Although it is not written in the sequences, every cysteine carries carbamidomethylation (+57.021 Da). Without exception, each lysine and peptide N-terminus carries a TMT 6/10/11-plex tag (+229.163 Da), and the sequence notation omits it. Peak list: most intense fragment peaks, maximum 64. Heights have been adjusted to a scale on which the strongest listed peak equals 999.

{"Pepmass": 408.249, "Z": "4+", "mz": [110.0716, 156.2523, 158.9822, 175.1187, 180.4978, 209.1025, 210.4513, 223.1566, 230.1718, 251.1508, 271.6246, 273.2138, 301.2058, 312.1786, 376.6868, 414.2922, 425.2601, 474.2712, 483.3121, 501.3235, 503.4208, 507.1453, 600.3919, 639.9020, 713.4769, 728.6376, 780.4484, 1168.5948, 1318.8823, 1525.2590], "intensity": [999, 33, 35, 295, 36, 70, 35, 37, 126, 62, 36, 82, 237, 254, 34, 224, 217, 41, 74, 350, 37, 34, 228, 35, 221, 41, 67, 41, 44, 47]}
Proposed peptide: ALSVLHAQGVIHR [firm]
Chemical formula: C70[13C]4H125N22[15N]O18; Calculated mass: 1628.9677 Da; Protein: Serine/threonine-protein kinase PAK 4 (PAK4, O96013); Protein positions: 427-439; Observed mass: 1628.967 Da; Specificity: one end was not made by the enzyme
Peak assignments:
  175.12 y1
  312.18 y2
  425.26 y3
  780.45 y7
  301.21 b1
  414.29 b2
  501.32 b3
  600.39 b4
  713.48 b5
  483.31 b3-H2O
  273.21 a1
  209.10 internal-HA
  223.16 internal-LH-CO
  251.15 internal-LH
  110.07 immonium H
  230.17 cleaved tag

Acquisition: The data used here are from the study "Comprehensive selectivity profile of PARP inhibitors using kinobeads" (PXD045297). The sample originates from Homo sapiens. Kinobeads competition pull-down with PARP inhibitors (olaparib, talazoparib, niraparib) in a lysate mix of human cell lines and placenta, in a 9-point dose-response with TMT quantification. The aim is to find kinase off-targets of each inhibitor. Recorded for this sample: material: lysate mix of HEK293, K-562, HepG2 cells and placenta; method: kinobeads pull-down, TMT labelled. Cleavage enzyme: trypsin.